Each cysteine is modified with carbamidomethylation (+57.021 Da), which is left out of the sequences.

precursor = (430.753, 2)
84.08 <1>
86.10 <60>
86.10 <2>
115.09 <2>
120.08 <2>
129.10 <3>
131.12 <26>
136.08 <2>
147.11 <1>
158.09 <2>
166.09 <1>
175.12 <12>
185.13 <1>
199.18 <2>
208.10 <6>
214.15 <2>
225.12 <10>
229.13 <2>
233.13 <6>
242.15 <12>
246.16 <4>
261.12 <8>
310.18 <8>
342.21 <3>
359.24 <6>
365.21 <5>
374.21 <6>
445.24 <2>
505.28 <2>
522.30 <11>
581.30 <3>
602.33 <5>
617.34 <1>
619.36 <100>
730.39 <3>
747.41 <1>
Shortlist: {"IQPYLAR": "confident, 99%"}
PTMs: none
Formula: C40H65N11O10
Calculated monoisotopic mass: 859.4916 Da
Share of listed intensity explained: 83%
Peak identities: {"imm(L/I)": 86.10, "imm(Y)": 136.08, "y1-NH3": 158.09, "y1": 175.12, "int LA": 185.13, "a2": 214.15, "b2-NH3": 225.12, "y2-NH3": 229.13, "int PY-CO": 233.13, "b2": 242.15, "y2": 246.16, "int PY": 261.12, "y5++": 310.18, "y3-NH3": 342.21, "y3": 359.24, "y6++": 374.21, "int PYLA": 445.24, "y4-NH3": 505.28, "y4": 522.30, "y5-NH3": 602.33, "y5": 619.36, "y6-NH3": 730.39, "y6": 747.41}

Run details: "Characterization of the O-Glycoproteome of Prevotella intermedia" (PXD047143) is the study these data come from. The sample was taken from Prevotella intermedia ATCC 25611 = DSM 20706. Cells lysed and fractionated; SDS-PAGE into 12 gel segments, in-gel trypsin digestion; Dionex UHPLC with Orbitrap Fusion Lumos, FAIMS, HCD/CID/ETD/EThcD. Experimental condition: strain: ATCC 25611. enzyme=trypsin. The instrument in this experiment was Orbitrap Fusion Lumos.